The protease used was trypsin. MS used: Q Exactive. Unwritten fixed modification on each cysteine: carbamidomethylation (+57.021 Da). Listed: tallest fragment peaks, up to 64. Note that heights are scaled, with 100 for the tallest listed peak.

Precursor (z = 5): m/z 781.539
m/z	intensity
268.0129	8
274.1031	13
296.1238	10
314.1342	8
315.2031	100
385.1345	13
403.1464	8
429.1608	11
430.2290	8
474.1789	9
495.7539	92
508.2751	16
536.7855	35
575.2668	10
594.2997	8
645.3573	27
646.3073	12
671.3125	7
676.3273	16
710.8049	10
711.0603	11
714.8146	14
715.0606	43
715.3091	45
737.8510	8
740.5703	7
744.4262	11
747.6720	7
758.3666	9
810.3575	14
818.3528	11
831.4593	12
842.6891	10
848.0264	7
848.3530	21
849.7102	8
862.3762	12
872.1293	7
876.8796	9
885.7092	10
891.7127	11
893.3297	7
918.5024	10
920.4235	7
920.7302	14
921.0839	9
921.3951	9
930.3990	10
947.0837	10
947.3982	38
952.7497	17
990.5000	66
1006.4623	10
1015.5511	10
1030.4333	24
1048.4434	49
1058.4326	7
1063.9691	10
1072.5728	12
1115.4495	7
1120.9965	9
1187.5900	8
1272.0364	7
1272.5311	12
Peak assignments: 315.2031 = y3, 430.2290 = y4, 645.3573 = y6, 744.4262 = y7, 831.4593 = y8, 918.5024 = y9, 1015.5511 = y10, 508.2751 = y10^2+, 1072.5728 = y11, 536.7855 = y11^2+, 1187.5900 = y12, 594.2997 = y12^2+, 737.8510 = y15^2+, 1006.4623 = y20^2+, 671.3125 = y20^3+, 1063.9691 = y21^2+, 1120.9965 = y22^2+, 747.6720 = y22^3+, 810.3575 = y24^3+, 1272.0364 = y25^2+, 952.7497 = y28^3+, 274.1031 = b3, 403.1464 = b4, 474.1789 = b5, 818.3528 = b8, 947.3982 = b9, 1048.4434 = b10, 385.1345 = b4-18, 1030.4333 = b10-18, 296.1238 = PSE-18 internal, 314.1342 = PSE internal, 1272.5311 = y25^2+ isotope
Rank 1: DASEASKEETPSENGMNN[Deamidated]GDHEVASEDGPSSVSKDPAK
Reliability: 75%
Alternatives: DASEASKEETPSEN[Deamidated]GMNNGDHEVASEDGPSSVSKDPAK (10%); DASEASKEETPSENGMN[Deamidated]NGDHEVASEDGPSSVSKDPAK (5%)
Localization is not certain.
Precursor neutral mass: 3902.659 Da